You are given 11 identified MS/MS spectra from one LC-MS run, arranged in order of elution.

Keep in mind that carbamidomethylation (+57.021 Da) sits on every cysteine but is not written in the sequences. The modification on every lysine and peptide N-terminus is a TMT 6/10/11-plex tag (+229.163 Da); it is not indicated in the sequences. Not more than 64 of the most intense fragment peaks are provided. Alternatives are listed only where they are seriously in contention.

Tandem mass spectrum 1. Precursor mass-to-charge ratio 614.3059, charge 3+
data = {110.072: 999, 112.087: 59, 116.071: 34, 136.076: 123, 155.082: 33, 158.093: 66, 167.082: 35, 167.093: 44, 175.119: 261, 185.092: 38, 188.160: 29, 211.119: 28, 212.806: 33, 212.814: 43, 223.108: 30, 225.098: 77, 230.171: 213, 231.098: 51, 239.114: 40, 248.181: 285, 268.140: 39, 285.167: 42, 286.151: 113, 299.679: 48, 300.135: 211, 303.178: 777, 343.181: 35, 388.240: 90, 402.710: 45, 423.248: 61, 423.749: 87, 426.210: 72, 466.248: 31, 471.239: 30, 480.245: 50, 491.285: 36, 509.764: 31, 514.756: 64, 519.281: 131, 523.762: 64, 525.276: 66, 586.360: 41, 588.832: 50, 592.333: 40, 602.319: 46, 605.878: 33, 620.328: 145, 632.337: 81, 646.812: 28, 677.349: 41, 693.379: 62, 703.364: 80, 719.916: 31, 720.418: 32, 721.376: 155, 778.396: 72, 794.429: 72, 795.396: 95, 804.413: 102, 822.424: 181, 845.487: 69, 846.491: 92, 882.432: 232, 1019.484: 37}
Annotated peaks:
175.119 y1 +R
303.178 y2 +Q
632.337 y5 +TLD
795.396 y6 +Y
882.432 y7 +S
1019.484 y8 +H
388.240 b2 +GT
519.281 b3 +M
620.328 b4 +T
721.376 b5 +T
822.424 b6 +T
480.245 b7(2+) +H
523.762 b8(2+) +S
158.093 y1-NH3
285.167 y2-H2O
286.151 y2-NH3
602.319 b4-H2O
703.364 b5-H2O
804.413 b6-H2O
471.239 b7-H2O(2+)
514.756 b8-H2O(2+)
646.812 b10-H2O(2+)
491.285 a3
592.333 a4
693.379 a5
794.429 a6
211.119 int(TH-CO)
225.098 int(HS)
239.114 int(TH)
110.072 imm. H
112.087 imm. R-NH3
136.076 imm. Y
230.171 cleaved tag
Suggested sequence: GTMTTTHSYTLDQR (confidence 99%)
Calculated monoisotopic mass: 1839.8988 Da

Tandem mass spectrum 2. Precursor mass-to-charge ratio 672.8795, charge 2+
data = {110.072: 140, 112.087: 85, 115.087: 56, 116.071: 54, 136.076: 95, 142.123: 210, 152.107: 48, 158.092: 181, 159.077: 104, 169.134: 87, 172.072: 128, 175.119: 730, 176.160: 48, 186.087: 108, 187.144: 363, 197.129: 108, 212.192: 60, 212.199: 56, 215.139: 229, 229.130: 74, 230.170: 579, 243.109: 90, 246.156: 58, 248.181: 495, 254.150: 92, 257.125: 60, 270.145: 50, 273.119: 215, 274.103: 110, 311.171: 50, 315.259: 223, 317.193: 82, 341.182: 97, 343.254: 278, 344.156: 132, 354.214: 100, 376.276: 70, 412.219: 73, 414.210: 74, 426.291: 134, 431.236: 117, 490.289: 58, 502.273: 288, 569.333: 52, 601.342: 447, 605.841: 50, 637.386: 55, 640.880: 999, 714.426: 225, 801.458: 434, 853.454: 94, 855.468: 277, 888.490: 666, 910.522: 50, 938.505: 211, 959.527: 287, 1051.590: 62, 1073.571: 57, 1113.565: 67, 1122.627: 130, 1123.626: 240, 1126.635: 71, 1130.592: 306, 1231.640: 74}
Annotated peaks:
175.119 y1 +R
855.468 y9
343.254 b1 +L
490.289 b2 +M[+15.9949]
158.092 y1-NH3
354.214 y3-NH3
938.505 y10-CH4SO
426.291 b2-CH4SO
569.333 b3-H2O
637.386 b5-CH4SO
910.522 b8-CH4SO
315.259 a1
640.880 p-CH4SO(2+)
112.087 imm. R-NH3
230.170 cleaved tag
Suggested sequence: LM[+15.9949]PGGVSSPVR (confidence 90%)
Calculated monoisotopic mass: 1343.7434 Da

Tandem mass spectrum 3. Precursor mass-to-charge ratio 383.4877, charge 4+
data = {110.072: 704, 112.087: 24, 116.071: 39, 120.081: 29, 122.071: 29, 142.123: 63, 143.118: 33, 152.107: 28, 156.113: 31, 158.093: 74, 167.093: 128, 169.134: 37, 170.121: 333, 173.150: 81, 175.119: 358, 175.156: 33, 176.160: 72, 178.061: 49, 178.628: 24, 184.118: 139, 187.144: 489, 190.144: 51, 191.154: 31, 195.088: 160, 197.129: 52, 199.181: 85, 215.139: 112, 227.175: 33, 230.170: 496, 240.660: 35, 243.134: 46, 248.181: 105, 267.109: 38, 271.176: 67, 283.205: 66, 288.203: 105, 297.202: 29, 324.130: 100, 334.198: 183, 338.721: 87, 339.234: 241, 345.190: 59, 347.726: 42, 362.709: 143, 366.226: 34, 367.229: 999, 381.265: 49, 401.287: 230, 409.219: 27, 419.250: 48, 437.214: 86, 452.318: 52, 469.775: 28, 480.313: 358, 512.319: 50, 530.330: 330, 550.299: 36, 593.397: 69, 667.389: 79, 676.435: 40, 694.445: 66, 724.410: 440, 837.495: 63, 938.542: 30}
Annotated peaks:
175.119 y1 +R
288.203 y2 +I
401.287 y3 +L
530.330 y4 +E
667.389 y5 +H
334.198 y5(2+)
724.410 y6 +G
362.709 y6(2+)
837.495 y7 +I
419.250 y7(2+)
938.542 y8 +T
469.775 y8(2+)
367.229 b1 +H
184.118 b1(2+)
480.313 b2 +L
240.660 b2(2+)
593.397 b3 +L
297.202 b3(2+)
694.445 b4 +T
347.726 b4(2+)
158.093 y1-NH3
271.176 y2-NH3
512.319 y4-H2O
676.435 b4-H2O
338.721 b4-H2O(2+)
339.234 a1
452.318 a2
167.093 int(GH-CO)
187.144 int(LT-CO)
195.088 int(GH)
197.129 int(LT-H2O)
199.181 int(LL-CO)
215.139 int(LT)
227.175 int(LL)
243.134 int(EL)
267.109 int(HE)
324.130 int(GHE)
409.219 int(TIGH)
437.214 int(IGHE)
110.072 imm. H
112.087 imm. R-NH3
230.170 cleaved tag
Suggested sequence: HLLTIGHELIR (confidence 99%)
Calculated monoisotopic mass: 1529.9245 Da

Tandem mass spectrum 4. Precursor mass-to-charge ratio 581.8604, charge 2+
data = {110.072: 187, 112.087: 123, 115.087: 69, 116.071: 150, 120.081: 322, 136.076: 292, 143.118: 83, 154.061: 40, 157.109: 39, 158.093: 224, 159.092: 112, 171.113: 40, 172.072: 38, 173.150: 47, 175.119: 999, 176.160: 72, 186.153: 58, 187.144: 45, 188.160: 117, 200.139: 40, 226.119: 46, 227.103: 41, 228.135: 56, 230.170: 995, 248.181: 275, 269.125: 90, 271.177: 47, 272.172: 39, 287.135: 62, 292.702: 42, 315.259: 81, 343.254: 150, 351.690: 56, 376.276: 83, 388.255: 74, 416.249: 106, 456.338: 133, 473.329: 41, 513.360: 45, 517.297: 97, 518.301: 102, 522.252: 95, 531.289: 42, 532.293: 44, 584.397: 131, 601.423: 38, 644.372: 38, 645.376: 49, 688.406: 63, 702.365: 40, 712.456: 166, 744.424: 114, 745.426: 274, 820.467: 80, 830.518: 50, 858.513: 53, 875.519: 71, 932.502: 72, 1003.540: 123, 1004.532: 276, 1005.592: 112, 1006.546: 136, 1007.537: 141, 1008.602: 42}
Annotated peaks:
175.119 y1 +R
820.467 y6
343.254 b1 +L
456.338 b2 +L
584.397 b3 +Q
712.456 b4 +Q
875.519 b5 +Y
157.109 y1-H2O
158.093 y1-NH3
271.177 y2-NH3
315.259 a1
112.087 imm. R-NH3
136.076 imm. Y
230.170 cleaved tag
Suggested sequence: LLQQYIR (confidence 99%)
Calculated monoisotopic mass: 1161.7073 Da

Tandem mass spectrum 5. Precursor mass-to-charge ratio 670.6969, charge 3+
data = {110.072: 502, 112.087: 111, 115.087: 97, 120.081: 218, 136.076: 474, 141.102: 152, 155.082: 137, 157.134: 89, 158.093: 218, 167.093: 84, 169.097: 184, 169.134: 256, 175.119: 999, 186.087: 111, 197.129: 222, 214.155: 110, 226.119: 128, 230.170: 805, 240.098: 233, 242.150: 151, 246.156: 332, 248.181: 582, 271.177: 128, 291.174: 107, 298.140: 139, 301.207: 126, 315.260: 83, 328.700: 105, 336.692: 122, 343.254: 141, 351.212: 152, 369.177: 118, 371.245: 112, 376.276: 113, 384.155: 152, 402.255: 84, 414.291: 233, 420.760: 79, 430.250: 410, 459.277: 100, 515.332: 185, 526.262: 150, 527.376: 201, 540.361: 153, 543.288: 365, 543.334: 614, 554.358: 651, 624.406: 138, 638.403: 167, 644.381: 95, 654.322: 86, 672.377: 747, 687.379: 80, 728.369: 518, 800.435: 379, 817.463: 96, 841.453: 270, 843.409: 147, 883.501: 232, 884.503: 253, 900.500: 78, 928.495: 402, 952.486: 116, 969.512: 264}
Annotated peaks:
175.119 y1 +R
246.156 y2 +A
543.288 y5 +PAE
728.369 y7 +GQ
841.453 y8 +L
969.512 y9 +Q
301.207 b1 +A
430.250 b2 +E
543.334 b3 +L
672.377 b4 +E
800.435 b5 +Q
928.495 b6 +Q
158.093 y1-NH3
526.262 y5-NH3
654.322 y6-NH3
952.486 y9-NH3
402.255 a2
644.381 a4
900.500 a6
141.102 int(PA-CO)
169.097 int(PA)
186.087 int(GQ)
214.155 int(QI-CO)
226.119 int(QP)
242.150 int(QI)
298.140 int(PAE)
369.177 int(PAEA)
112.087 imm. R-NH3
230.170 cleaved tag
Suggested sequence: AELEQQIQLGQPAEAR (confidence 99%)
Calculated monoisotopic mass: 2009.0745 Da

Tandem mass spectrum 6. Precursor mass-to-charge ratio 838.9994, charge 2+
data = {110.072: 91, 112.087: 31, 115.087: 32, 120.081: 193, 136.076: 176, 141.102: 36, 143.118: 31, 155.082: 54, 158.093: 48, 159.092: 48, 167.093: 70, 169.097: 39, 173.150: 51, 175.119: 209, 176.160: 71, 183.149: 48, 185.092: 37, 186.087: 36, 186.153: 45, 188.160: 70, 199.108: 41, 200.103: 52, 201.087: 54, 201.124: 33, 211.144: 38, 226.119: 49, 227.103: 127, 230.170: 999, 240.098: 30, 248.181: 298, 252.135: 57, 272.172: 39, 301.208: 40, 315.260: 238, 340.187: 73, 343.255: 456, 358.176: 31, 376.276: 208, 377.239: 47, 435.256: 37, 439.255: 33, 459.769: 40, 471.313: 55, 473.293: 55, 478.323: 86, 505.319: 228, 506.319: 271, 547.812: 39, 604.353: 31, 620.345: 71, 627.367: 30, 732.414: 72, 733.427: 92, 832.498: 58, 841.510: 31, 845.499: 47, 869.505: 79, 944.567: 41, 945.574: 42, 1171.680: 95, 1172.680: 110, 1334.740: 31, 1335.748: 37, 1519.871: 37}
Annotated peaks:
376.276 y1 +K
505.319 y2 +E
620.345 y3 +D
733.427 y4 +L
832.498 y5 +V
945.574 y6 +I
473.293 y6(2+)
1171.680 y8 +PE
1334.740 y9 +Y
343.255 b1 +L
506.319 b2 +Y
732.414 b4 +PE
845.499 b5 +I
944.567 b6 +V
1172.680 b8 +LD
315.260 a1
478.323 a2
340.187 int(PEI)
439.255 int(PEIV)
136.076 imm. Y
230.170 cleaved tag
1335.748 y9 iso1
Suggested sequence: LYPEIVLDEK (confidence 99%)
Calculated monoisotopic mass: 1675.9802 Da

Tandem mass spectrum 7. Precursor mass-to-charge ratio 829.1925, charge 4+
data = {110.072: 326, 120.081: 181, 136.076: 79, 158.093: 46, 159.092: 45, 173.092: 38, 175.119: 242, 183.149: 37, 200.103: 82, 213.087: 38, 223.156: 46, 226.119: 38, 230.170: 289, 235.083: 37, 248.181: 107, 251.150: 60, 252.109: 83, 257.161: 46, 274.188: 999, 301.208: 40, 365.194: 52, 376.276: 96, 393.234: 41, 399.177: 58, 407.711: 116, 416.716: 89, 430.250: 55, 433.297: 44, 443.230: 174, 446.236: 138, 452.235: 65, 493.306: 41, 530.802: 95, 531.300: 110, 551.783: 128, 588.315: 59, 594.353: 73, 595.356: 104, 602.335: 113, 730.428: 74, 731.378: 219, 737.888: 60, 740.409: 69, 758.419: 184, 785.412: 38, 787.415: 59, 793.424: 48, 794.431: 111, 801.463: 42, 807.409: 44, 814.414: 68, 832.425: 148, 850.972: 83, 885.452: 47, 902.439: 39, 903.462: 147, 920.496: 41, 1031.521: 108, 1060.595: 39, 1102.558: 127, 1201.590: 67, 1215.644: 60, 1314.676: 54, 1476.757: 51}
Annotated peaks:
175.119 y1 +R
274.188 y2 +V
446.236 y4 +GD
1060.595 y8
530.802 y8(2+)
588.315 y9(2+) +D
737.888 y12(2+) +ALD
794.431 y13(2+) +I
850.972 y14(2+) +L
301.208 b1 +A
430.250 b2 +E
531.300 b3 +T
602.335 b4 +A
731.378 b5 +E
832.425 b6 +T
903.462 b7 +A
1031.521 b8 +Q
1102.558 b9 +A
1215.644 b10 +L
1476.757 b12 +FN
807.409 b13(2+) +H
920.496 b15(2+) +LI
158.093 y1-NH3
257.161 y2-NH3
814.414 b6-H2O
885.452 b7-H2O
173.092 int(TA)
200.103 int(AQ)
223.156 int(HL-CO)
251.150 int(HL)
252.109 int(NH)
365.194 int(NHL)
399.177 int(FNH)
110.072 imm. H
120.081 imm. F
230.170 cleaved tag
Suggested sequence: AETAETAQALFNHLIALDDAAKDGDVR (confidence 99%)
Calculated monoisotopic mass: 3312.7356 Da

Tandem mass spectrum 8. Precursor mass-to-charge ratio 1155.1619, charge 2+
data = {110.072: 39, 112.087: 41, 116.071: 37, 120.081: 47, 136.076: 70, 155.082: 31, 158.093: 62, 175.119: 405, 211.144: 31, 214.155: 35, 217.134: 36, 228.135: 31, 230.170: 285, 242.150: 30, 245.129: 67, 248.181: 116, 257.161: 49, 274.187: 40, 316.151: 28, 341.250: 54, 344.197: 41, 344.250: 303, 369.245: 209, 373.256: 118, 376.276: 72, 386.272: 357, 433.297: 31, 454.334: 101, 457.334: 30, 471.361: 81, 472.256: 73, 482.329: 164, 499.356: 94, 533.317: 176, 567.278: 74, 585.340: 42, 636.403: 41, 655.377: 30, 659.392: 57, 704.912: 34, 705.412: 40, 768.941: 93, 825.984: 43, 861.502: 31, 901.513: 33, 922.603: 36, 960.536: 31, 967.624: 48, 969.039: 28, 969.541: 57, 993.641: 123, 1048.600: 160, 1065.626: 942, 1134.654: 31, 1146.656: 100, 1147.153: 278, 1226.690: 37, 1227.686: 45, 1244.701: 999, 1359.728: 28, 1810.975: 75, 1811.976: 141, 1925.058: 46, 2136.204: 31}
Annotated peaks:
175.119 y1 +R
274.187 y2 +V
373.256 y3 +V
901.513 y8
1244.701 y11 +PFV
1359.728 y12 +D
1810.975 y17
386.272 b1 +R
499.356 b2 +L
1065.626 b8
655.377 b10(2+) +PF
704.912 b11(2+) +V
768.941 b12(2+) +Q
969.039 b16(2+)
158.093 y1-NH3
257.161 y2-NH3
1226.690 y11-H2O
482.329 b2-NH3
636.403 b4-NH3
1048.600 b8-NH3
471.361 a2
1146.656 p-NH3(2+)
155.082 int(PG)
211.144 int(LP)
214.155 int(QI-CO)
217.134 int(PF-CO)
228.135 int(VQ)
242.150 int(QI)
245.129 int(PF)
316.151 int(SLD)
344.197 int(PFV)
472.256 int(PFVQ)
567.278 int(PGPSLD)
585.340 int(PFVQI)
112.087 imm. R-NH3
120.081 imm. F
230.170 cleaved tag
705.412 b11(2+) iso1
969.541 b16(2+) iso1
1227.686 y11-H2O iso1
1811.976 y17 iso1
Suggested sequence: RLPGPSLDPFVQIASEVVR (confidence 99%)
Calculated monoisotopic mass: 2308.3106 Da

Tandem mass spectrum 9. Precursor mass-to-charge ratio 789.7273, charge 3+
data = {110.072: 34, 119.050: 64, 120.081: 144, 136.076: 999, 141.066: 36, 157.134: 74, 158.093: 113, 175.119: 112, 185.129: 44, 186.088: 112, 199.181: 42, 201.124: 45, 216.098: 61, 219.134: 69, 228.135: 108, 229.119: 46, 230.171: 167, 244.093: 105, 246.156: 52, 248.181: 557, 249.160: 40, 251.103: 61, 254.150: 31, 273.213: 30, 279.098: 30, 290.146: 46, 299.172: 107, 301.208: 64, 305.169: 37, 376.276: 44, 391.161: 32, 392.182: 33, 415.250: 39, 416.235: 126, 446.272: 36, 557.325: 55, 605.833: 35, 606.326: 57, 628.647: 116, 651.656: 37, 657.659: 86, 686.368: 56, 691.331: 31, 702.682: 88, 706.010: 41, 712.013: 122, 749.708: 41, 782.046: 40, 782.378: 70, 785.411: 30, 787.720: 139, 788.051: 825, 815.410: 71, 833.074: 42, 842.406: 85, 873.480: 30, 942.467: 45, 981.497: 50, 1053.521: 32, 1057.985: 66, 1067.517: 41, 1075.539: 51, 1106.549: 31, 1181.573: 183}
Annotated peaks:
175.119 y1 +R
246.156 y2 +A
1106.549 y9
301.208 b1 +A
557.325 b4 +AGQ
686.368 b5 +E
815.410 b6 +E
158.093 y1-NH3
273.213 a1
120.081 imm. F
230.171 cleaved tag
Suggested sequence: AAGQEELDAFDFQELVEAR (confidence 90%)
Calculated monoisotopic mass: 2366.1593 Da

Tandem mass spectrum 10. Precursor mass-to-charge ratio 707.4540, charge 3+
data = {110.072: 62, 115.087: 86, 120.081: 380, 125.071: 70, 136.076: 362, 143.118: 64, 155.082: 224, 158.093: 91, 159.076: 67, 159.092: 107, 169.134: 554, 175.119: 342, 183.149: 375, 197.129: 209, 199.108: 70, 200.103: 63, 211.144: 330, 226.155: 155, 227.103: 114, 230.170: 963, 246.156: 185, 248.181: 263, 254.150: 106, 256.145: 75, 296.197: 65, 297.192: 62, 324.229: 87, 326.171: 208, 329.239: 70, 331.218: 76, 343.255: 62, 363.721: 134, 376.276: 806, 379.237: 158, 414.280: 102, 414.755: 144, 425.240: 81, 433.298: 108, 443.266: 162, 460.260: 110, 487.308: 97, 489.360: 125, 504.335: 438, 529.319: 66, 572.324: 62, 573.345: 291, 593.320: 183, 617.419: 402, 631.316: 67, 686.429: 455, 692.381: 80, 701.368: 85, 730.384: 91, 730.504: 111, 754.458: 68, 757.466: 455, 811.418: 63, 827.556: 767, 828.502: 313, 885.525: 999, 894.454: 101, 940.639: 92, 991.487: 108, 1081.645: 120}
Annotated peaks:
376.276 y1 +K
504.335 y2 +Q
617.419 y3 +L
730.504 y4 +L
827.556 y5 +P
414.280 y5(2+)
940.639 y6 +L
460.260 b2 +ET
573.345 b3 +L
686.429 b4 +I
757.466 b5 +A
828.502 b6 +A
885.525 b7 +G
1081.645 b9 +PV
487.308 y2-NH3
331.218 a1
155.082 int(GP)
169.134 int(PV-CO)
183.149 int(LP-CO)
197.129 int(PV)
200.103 int(AAG)
211.144 int(LP)
254.150 int(GPV)
296.197 int(PVV)
324.229 int(LPL)
230.170 cleaved tag
Suggested sequence: ETLIAAGPVVLPLLQK (confidence 98%)
Calculated monoisotopic mass: 2119.3386 Da

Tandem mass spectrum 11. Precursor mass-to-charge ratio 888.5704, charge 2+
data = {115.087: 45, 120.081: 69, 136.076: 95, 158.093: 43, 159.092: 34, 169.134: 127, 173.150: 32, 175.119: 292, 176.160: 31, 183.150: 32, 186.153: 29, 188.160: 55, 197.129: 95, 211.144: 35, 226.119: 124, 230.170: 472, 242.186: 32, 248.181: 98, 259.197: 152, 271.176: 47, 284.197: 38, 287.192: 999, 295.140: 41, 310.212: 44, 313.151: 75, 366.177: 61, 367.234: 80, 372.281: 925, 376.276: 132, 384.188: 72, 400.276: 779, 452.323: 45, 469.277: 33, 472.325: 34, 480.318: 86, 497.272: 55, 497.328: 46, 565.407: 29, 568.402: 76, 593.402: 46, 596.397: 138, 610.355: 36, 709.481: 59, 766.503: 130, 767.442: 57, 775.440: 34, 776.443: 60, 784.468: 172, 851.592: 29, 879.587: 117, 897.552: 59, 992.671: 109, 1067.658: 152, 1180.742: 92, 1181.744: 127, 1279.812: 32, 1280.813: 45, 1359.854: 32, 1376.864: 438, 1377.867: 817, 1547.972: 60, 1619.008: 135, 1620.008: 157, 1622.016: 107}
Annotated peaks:
175.119 y1 +R
472.325 y4 +ALL
784.468 y7 +PQS
897.552 y8 +L
1067.658 y10 +GL
1180.742 y11 +L
1279.812 y12 +V
1376.864 y13 +P
287.192 b1 +G
400.276 b2 +I
497.328 b3 +P
596.397 b4 +V
709.481 b5 +L
766.503 b6 +G
879.587 b7 +L
992.671 b8 +L
158.093 y1-NH3
271.176 y2-NH3
767.442 y7-NH3
259.197 a1
372.281 a2
568.402 a4
851.592 a7
169.134 int(PV-CO)
183.150 int(IP-CO)
197.129 int(PV)
211.144 int(IP)
226.119 int(PQ)
284.197 int(LGL)
295.140 int(PQS-H2O)
310.212 int(IPV)
313.151 int(PQS)
367.234 int(PVLG)
384.188 int(PQSA)
480.318 int(PVLGL)
497.272 int(PQSAL)
593.402 int(PVLGLL)
610.355 int(PQSALL)
230.170 cleaved tag
1181.744 y11 iso1
1280.813 y12 iso1
Suggested sequence: GIPVLGLLPQSALLR (confidence 99%)
Calculated monoisotopic mass: 1775.1236 Da

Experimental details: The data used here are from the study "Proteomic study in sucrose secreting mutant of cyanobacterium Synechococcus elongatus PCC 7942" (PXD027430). Organism: Synechococcus elongatus PCC 7942 = FACHB-805. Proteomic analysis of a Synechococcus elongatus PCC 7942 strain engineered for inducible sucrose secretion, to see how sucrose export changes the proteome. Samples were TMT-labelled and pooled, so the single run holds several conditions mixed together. Protein pellets digested with trypsin in ammonium bicarbonate/trifluoroethanol after TCEP/iodoacetamide; C18 StageTip cleanup; TMT labelling, pooled, SepPak cleanup; nanoLC C18 125 min gradient; Q Exactive HF-X, top-10 HCD. The sample was digested using trypsin.